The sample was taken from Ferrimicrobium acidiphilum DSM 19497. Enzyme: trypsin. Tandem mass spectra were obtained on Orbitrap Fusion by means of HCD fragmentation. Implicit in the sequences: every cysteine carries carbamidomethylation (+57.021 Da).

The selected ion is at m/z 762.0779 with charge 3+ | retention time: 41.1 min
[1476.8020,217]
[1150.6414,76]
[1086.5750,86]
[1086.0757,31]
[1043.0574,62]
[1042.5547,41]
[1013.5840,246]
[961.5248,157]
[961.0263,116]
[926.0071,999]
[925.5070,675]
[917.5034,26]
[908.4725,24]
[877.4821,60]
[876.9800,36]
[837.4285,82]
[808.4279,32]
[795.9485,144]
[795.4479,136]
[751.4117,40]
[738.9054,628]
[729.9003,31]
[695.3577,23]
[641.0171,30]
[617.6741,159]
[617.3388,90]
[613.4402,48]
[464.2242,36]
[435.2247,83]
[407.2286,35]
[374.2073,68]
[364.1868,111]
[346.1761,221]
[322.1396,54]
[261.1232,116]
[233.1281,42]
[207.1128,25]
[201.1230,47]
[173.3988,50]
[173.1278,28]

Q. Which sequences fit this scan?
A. ISYAPYIPTQHPGMDLVIIR
Match probability: 0.99

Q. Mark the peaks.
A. 173.1278 [a2]; 201.1230 [b2]; 233.1281 [PY-CO internal]; 261.1232 [PY internal]; 322.1396 [SYA internal]; 346.1761 [b3-H2O]; 364.1868 [b3]; 374.2073 [PYI internal]; 407.2286 [a4]; 435.2247 [b4]; 464.2242 [PTQH internal]; 613.4402 [y5]; 641.0171 [y17^3]; 729.9003 [y13-H2O^2]; 738.9054 [y13^2]; 795.4479 [y14^2]; 795.9485 [y14^2 iso1]; 808.4279 [b7]; 876.9800 [y15^2]; 877.4821 [y15^2 iso1]; 925.5070 [y16^2]; 926.0071 [y16^2 iso1]; 961.0263 [y17^2]; 961.5248 [y17^2 iso1]; 1013.5840 [y9]; 1042.5547 [y18^2]; 1043.0574 [y18^2 iso1]; 1086.0757 [y19^2]; 1150.6414 [y10]; 1476.8020 [y13]